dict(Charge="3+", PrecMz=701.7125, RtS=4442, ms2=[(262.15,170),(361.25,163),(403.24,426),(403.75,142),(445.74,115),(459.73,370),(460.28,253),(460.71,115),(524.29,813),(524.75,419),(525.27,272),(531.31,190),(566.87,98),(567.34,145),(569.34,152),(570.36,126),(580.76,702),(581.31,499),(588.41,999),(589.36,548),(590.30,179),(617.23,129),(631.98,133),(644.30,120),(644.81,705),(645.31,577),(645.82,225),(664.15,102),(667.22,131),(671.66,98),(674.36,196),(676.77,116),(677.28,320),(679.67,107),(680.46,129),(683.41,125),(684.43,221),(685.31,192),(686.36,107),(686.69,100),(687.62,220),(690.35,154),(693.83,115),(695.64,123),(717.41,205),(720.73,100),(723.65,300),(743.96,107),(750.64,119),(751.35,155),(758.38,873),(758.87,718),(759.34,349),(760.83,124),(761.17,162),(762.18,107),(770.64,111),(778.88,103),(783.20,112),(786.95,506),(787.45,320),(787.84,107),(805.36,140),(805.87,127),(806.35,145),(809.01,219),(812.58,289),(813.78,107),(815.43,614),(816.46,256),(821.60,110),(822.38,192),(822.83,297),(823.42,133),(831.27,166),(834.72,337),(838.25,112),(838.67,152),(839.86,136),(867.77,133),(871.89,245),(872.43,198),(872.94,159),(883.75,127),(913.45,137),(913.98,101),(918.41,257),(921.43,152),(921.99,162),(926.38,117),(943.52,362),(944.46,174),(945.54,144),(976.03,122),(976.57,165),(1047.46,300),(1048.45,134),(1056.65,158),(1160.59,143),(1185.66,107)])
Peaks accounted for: 262.15 y2, 361.25 y3, 460.28 y4, 531.31 y5, 588.41 y6, 815.43 y8, 943.52 y9, 1056.65 y10, 1185.66 y11, 690.35 b3, 805.36 b4, 403.24 b4²⁺, 918.41 b5, 459.73 b5²⁺, 1047.46 b6, 524.29 b6²⁺, 1160.59 b7, 580.76 b7²⁺, 644.81 b8²⁺, 758.38 b10²⁺, 786.95 b11²⁺, 822.38 b12²⁺, 871.89 b13²⁺, 921.43 b14²⁺, 683.41 y7-H2O, 816.46 y8 13C, 944.46 y9 13C, 1048.45 b6 13C
ID: (+229.16)-HWHDIELQNLGAVVSR
Estimated confidence: 0.99
Lower-ranked matches: none found
Modifications: a TMT 6/10/11-plex tag on the N-terminus
Molecular formula: C91[13C]4H148N27[15N]O26
Theoretical neutral mass: 2102.1224 Da
Mass error: -3.2 ppm
Source protein: Phakinin (BFSP2, Q28177)
Location: 354-369
Measured neutral mass: 2102.116 Da
Residues whose order the peaks leave open: H1-H3, N9-L10, S15-R16

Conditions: The study's record names Homo sapiens and Bos taurus. Experimental condition: material: eye lens; extract: tryptic peptides, high-pH reversed-phase fraction; fraction: 4. The digesting enzyme was trypsin. Fragmentation by CID; spectra measured on Orbitrap Fusion Lumos. Fragment tolerance: 0.5 m/z.